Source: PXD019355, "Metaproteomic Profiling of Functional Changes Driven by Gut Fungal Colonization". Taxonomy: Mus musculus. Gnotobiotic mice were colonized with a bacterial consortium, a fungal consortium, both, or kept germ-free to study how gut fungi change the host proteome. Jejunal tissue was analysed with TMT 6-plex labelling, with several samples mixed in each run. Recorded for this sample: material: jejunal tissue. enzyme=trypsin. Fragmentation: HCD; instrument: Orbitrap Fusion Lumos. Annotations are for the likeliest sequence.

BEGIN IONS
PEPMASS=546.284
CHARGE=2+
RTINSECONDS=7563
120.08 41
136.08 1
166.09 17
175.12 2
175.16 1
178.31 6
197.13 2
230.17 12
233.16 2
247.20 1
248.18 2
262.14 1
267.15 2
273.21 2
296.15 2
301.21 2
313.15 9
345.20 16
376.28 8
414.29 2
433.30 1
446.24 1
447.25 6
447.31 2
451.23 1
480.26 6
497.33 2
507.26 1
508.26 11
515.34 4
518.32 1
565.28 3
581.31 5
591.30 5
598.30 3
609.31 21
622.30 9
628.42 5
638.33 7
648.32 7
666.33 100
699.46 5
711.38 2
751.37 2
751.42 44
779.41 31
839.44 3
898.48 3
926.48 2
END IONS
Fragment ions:
* 120.08 = F immonium
* 136.08 = Y immonium
* 166.09 = y1
* 230.17 = intact tag
* 313.15 = y2
* 345.20 = b1
* 480.26 = a2
* 508.26 = b2
* 581.31 = a3
* 591.30 = b3-18
* 609.31 = b3
* 638.33 = a4
* 648.32 = b4-18
* 666.33 = b4
* 751.42 = a5
* 779.41 = b5
* 898.48 = a6
* 926.48 = b6
Best candidate: (tmt)-DYTGLFF
Certainty: secure
Intensity explained: 79%
Bonds covered: 6 of 6
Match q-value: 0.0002
From protein: Cadherin-17 (Cdh17, Q9R100)
Residues: 669-675
Protein's organism: Mus musculus
Observed mass: 1090.553 Da
Specificity: one end was not made by the enzyme